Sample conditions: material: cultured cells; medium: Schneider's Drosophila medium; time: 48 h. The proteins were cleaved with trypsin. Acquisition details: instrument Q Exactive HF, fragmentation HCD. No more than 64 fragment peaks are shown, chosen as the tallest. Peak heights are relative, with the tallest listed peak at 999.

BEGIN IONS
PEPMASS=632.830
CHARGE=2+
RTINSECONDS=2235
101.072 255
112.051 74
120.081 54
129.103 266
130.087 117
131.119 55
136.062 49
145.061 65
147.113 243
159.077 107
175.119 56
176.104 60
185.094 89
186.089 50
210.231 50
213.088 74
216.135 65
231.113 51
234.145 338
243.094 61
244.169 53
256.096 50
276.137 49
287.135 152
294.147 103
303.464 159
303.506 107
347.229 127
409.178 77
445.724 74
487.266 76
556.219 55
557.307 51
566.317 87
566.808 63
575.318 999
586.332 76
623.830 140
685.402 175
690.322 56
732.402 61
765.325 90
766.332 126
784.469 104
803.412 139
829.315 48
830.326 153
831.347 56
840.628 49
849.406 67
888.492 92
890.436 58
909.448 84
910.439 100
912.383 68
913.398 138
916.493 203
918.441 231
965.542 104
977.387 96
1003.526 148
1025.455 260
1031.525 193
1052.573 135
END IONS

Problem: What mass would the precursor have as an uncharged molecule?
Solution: 1263.645 Da; that is (m/z − 1.00728) times 2.

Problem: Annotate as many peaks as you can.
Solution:
  120.081 immonium F
  129.103 y(1)-H2O
  130.087 y(1)-NH3
  147.113 y(1)
  185.094 a(2)
  213.088 b(2)
  216.135 y(2)-H2O
  234.145 y(2)
  347.229 y(3)
  566.317 y(10)-H2O²⁺
  566.808 y(10)-NH3²⁺
  575.318 y(10)²⁺
  623.830 precursor-H2O²⁺
  690.322 int(PSSDRF)
  890.436 a(8)
  918.441 b(8)
  965.542 y(8)
  1003.526 a(9)
  1031.525 b(9)
  1052.573 y(9)

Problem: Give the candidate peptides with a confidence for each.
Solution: DPSSDRFILSK 99%

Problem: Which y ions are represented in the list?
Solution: y1, y2, y3, y8, y9 and y10.

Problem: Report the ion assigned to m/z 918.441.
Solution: That's b(8) at m/z 918.441, in other words the first 8 residues (DPSSDRFI), charge 1+.

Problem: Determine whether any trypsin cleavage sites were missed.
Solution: Missed cleavage count: 1; located after R6.